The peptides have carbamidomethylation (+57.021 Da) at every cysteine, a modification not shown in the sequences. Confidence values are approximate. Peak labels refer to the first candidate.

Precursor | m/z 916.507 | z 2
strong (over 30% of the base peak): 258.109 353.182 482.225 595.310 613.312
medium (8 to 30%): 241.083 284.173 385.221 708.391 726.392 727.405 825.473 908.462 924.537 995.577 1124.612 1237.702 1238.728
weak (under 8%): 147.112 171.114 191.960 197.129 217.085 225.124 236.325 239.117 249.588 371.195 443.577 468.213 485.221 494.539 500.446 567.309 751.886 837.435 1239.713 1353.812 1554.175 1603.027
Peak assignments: 147.112 -> y(1), 284.173 -> y(2), 385.221 -> y(3), 613.312 -> y(5), 726.392 -> y(6), 825.473 -> y(7), 924.537 -> y(8), 995.577 -> y(9), 1124.612 -> y(10), 1237.702 -> y(11), 225.124 -> b(2), 353.182 -> b(3), 482.225 -> b(4), 595.310 -> b(5), 708.391 -> b(6), 837.435 -> b(7), 908.462 -> b(8), 197.129 -> a(2), 171.114 -> internal AV, 258.109 -> internal QE, 371.195 -> internal IQE
Candidate: (-17.03)-QIQELIEAVVLPMTHK
Conf.: 0.99
PTMs: cyclisation to pyroglutamate on the N-terminus
Elemental formula: C83H138N20O24S
Monoisotopic mass: 1830.9914 Da
Bonds covered: 13 of 15
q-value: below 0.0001
Observed mass: 1830.999 Da

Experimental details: Peptides were generated by digestion with trypsin. The fragments were produced by HCD.